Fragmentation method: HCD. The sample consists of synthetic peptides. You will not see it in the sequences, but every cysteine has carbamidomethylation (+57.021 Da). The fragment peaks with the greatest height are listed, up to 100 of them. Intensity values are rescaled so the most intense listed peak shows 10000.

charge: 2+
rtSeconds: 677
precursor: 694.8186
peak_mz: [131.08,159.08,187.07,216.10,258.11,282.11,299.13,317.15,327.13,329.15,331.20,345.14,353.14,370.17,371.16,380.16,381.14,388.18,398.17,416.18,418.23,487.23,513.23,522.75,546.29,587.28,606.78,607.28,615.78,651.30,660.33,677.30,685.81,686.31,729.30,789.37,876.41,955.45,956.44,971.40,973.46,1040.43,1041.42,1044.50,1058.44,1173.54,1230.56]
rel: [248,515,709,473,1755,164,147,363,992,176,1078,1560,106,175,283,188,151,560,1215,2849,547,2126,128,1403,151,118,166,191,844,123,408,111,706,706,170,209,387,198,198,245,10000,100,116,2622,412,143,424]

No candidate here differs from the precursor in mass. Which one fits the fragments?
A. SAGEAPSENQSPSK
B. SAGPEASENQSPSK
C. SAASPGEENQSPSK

SAGEAPSENQSPSK, labeled A.

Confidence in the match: 99%
Explained peaks:
131.08: a2+
159.08: b2+
187.07: internal GE
216.10: b3+
258.11: internal AGE
317.15: a4+
327.13: b4-H2O+
329.15: internal AGEA
331.20: y3+
345.14: b4+
388.18: a5+
398.17: b5-H2O+
416.18: b5+
418.23: y4+
487.23: y9++
513.23: b6+
522.75: y10++
546.29: y5+
587.28: y11++
606.78: y12-H2O++
607.28: y12-NH3++
615.78: y12++
651.30: y13++
660.33: y6+
685.81: p-H2O++
686.31: p-H2O++ M+1
729.30: b8+
789.37: y7+
876.41: y8+
955.45: y9-H2O+
956.44: y9-NH3+
971.40: b10+
973.46: y9+
1040.43: b11-H2O+
1041.42: b11-NH3+
1044.50: y10+
1058.44: b11+
1173.54: y11+
1230.56: y12+